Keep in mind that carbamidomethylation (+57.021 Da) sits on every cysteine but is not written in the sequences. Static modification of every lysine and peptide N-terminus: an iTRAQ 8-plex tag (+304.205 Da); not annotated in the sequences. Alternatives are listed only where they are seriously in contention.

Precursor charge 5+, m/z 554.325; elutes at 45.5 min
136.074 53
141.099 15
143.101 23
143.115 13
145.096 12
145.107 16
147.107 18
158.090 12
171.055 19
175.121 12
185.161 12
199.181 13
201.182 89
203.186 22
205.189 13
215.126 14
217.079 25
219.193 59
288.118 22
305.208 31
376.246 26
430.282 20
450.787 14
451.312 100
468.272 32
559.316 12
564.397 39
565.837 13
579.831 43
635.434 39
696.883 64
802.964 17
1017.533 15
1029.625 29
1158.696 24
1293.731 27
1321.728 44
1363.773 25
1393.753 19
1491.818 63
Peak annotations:
451.312	y1+
564.397	y2+
635.434	y3+
468.272	b1+
450.787	b2++
1029.625	b3+
579.831	b4++
1321.728	b5+
696.883	b6++
1491.818	b7+
802.964	b8++
217.079	internal-SE
288.118	internal-SEA
136.074	immonium Y
305.208	tag ion
Hits: {"YKEEYAVLISEAQAIK": "99%"}
Backbone bonds with an ion: 11 of 15 | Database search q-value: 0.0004 | Protein's organism: Mus musculus | Residues the ladder does not order: I9-Q13

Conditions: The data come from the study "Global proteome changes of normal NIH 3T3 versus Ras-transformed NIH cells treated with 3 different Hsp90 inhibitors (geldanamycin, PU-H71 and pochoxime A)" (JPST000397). The sample under study is from Mus musculus. Cell pellets after 24 h inhibitor or DMSO treatment; tryptic digestion, iTRAQ 8-plex labelling, peptide fractionation, LC-MS/MS on TripleTOF 5600, quantification with ProteinPilot. Sample details: material: cultured fibroblast cells; time: 24 h treatment; medium: DMEM with 10% fetal bovine serum; mixed in run: normal NIH-3T3 and Ras-transformed NIH-3T3 cells treated with vehicle (DMSO), geldanamycin, PU-H71 or pochoxime A. Protease used: trypsin. Instrument | TripleTOF 5600.